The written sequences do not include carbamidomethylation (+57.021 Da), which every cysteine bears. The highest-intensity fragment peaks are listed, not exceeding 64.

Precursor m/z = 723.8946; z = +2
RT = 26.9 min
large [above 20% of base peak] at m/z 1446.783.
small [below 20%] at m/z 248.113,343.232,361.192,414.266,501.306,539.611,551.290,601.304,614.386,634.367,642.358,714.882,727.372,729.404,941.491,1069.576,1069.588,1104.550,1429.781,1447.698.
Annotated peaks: y3 +PVK = 343.232; y4 +A = 414.266; y5 +S = 501.306; y6 +I = 614.386; y7 +D = 729.404; y9 +PD = 941.491; y10 +K = 1069.588; y12²⁺ +TI = 642.358; b10 = 1104.550; b11²⁺ +P = 601.304; p-H2O²⁺ = 714.882; p = 1446.783
Sequence: YTIKPDDISAPVK
P(correct): 0.99
Other possibilities: none
PTMs: none | Formula: C66H107N15O21 | Calculated monoisotopic mass: 1445.7766 Da | Matched intensity: 85% | Cleavages seen: 9 of 12 | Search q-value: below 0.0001 | Source protein: TonB-dependent receptor (CCNA_02910, A0A0H3CBS1) | Organism: Caulobacter vibrioides | Measured neutral mass: 1445.775 Da | Order not shown by the fragments: T2-I3, P5-D6, V12-K13

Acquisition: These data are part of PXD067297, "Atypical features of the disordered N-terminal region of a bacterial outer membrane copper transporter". The material is from Caulobacter vibrioides NA1000. Recorded for this sample: strain: NA1000; medium: PYE. Peptides were produced with trypsin as the protease. MS used: timsTOF Pro.